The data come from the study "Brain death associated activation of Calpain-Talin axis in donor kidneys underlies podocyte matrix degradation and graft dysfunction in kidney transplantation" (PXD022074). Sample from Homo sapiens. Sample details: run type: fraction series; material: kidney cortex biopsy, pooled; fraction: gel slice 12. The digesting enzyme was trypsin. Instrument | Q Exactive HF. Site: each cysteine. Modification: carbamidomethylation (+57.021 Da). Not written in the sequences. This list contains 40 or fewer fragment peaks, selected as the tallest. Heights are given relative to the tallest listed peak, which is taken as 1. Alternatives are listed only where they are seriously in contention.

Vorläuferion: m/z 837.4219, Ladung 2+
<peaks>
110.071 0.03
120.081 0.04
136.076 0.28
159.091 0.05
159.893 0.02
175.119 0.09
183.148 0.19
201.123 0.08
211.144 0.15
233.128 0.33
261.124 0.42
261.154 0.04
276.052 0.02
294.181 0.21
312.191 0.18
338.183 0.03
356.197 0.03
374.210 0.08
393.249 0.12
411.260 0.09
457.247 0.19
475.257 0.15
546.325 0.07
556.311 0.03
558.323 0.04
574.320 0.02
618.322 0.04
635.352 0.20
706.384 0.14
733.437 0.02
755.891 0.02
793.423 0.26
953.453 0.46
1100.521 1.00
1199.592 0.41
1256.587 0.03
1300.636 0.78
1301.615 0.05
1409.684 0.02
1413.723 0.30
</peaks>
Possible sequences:
1. YPITVFCSAPTVYR, confident
Molecular formula: C78H116N18O21S | Monoisotopic mass: 1672.8283 Da | Intensity explained: 92% | Bond coverage: 11 of 13 | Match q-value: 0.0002 | Source protein: Acyl-coenzyme A synthetase ACSM3, mitochondrial (ACSM3, Q53FZ2) | Stretches of unproven order: P10-V12
What each peak is: 1100.521 -> y9 | 1300.636 -> y11 | 953.453 -> y8 | 261.124 -> b2 | 1199.592 -> y10 | 233.128 -> a2 | 1413.723 -> y12 | 136.076 -> immonium Y | 793.423 -> y7 | 294.181 -> internal PIT-H2O | 635.352 -> y5 | 183.148 -> internal PI-CO | 457.247 -> b4-H2O | 312.191 -> internal PIT | 211.144 -> internal PI | 475.257 -> b4 | 706.384 -> y6 | 175.119 -> y1 | 411.260 -> internal PITV | 374.210 -> b3 | 201.123 -> internal TV | 120.081 -> immonium F | 618.322 -> y5-NH3 | 356.197 -> b3-H2O | 556.311 -> b5-H2O | 338.183 -> y2 | 755.891 -> y13 2+ | 574.320 -> b5